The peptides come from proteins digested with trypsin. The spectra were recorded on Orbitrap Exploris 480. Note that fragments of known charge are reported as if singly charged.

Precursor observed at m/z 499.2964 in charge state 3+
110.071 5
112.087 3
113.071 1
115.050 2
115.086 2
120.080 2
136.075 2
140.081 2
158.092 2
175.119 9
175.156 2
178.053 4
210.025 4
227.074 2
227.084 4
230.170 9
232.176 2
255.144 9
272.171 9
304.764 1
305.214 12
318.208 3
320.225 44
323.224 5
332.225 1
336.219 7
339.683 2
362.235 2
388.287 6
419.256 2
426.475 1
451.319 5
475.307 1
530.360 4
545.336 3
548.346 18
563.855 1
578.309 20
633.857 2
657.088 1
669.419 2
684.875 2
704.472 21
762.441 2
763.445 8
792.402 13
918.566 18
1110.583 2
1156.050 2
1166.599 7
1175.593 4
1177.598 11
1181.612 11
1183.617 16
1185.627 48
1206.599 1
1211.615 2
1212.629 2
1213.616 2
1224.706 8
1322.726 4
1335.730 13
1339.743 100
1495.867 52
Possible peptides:
1) (+304.21)-GTDVDK(+304.21)PR: 95%
Molecular formula: C52[13C]14H112N14[15N]4O20
Calculated monoisotopic mass: 1494.8651 Da
Precursor mass error: +1.5 ppm
Cleavages seen: 5 of 7
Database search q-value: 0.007
Measured neutral mass: 1494.867 Da
Order taken from the database: T2-D3, V4-D5
Fragment annotation:
prec+: 1495.867
y3+: 704.472
b3+: 578.309
y5+: 918.566
b5+: 792.402
intact tag: 305.214
y2+: 272.171
y1+: 175.119
y2-NH3+: 255.144
b6+: 1224.706
Imm-R-NH3: 112.087
y1-NH3+: 158.092
b1+: 362.235